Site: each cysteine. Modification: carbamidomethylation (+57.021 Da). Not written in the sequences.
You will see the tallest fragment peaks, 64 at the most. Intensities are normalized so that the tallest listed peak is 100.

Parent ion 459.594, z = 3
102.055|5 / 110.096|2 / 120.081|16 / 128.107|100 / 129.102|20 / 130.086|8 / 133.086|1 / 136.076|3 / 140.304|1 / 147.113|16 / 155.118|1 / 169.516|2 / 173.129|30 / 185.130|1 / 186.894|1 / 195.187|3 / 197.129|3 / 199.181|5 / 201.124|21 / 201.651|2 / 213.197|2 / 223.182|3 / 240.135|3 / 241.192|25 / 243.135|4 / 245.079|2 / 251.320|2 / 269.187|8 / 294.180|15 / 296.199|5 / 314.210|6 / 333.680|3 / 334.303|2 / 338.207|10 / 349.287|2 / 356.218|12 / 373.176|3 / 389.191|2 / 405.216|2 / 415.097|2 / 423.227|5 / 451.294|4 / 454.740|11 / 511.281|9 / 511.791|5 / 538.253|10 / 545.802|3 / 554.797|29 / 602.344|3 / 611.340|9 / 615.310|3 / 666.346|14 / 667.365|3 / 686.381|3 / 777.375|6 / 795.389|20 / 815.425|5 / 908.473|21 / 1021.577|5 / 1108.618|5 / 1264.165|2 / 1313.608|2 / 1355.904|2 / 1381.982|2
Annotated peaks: 147.113 is y1 +K; 294.180 is y2 +F; 423.227 is y3 +E; 538.253 is y4 +D; 666.346 is y5 +K; 333.680 is y5^2+; 795.389 is y6 +E; 908.473 is y7 +L; 454.740 is y7^2+; 511.281 is y8^2+ +L; 554.797 is y9^2+ +S; 611.340 is y10^2+ +L; 269.187 is b2 +[+42.0106]-LL; 356.218 is b3 +S; 129.102 is y1-H2O; 130.086 is y1-NH3; 405.216 is y3-H2O; 777.375 is y6-H2O; 389.191 is y6-H2O^2+; 338.207 is b3-H2O; 451.294 is b4-H2O; 128.107 is a1; 241.192 is a2; 173.129 is int. LS-CO; 201.124 is int. LS; 243.135 is int. LE; 245.079 is int. DE; 296.199 is int. LSL-H2O; 314.210 is int. LSL; 102.055 is imm(E); 120.081 is imm(F)
Matches:
* [+42.0106]-LLSLLEKDEFK (very high, 99%)
Matched intensity: 84% | Neutral mass: 1375.760 Da

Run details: Taxon: Homo sapiens. The sample was digested using trypsin. Precursor fragmentation: HCD.